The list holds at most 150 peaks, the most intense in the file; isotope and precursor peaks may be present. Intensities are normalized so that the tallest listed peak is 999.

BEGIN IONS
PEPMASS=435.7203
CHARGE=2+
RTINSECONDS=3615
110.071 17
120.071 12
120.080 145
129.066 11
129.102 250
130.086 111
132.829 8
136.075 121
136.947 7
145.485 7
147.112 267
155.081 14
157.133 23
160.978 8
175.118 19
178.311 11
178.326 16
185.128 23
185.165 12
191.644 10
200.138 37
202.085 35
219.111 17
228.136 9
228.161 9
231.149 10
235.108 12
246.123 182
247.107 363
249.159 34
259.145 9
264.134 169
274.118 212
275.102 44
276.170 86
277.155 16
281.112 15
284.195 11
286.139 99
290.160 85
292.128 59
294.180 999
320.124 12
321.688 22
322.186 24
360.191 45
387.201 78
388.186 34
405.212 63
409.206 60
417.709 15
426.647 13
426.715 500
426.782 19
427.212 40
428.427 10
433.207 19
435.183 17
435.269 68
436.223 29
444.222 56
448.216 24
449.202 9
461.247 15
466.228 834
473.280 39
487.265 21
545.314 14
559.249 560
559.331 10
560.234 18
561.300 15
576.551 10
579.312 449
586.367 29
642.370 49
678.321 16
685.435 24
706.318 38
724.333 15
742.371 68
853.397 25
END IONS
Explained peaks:
ion	m/z
imm(F)	120.080
y1-H2O	129.102
y1-NH3	130.086
imm(Y)	136.075
y1	147.112
a2	264.134
b2-H2O	274.118
b2-NH3	275.102
y2-H2O	276.170
y2-NH3	277.155
int(IGD)	286.139
y5++	290.160
b2	292.128
y2	294.180
int(GDF)	320.124
b3-H2O	387.201
b3-NH3	388.186
b3	405.212
y3	409.206
precursor-H2O++	426.715
int(IGDF)	433.207
b4-H2O	444.222
y4-H2O	448.216
y4-NH3	449.202
y4	466.228
b5-H2O	559.249
b5-NH3	560.234
y5-H2O	561.300
y5	579.312
b6-H2O	706.318
b6	724.333
y6	742.371
Leading candidate: QYIGDFK, 0.99
Mods: none | Monoisotopic mass: 869.4283 Da | Mass error: -2.6 ppm | Bond coverage: 6 of 6 | Measured neutral mass: 869.426 Da | Cleavage: one end was not made by the enzyme | Order not fixed by the main ion series: none

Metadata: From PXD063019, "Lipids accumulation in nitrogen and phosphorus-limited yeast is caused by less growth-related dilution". Organisms in this study: Yarrowia lipolytica and Rhodotorula toruloides. Sample details: strain: IFO0880; material: cells; method: label-free data-dependent acquisition, Orbitrap Fusion Lumos. Protease used: trypsin. Fragment ions were generated by HCD.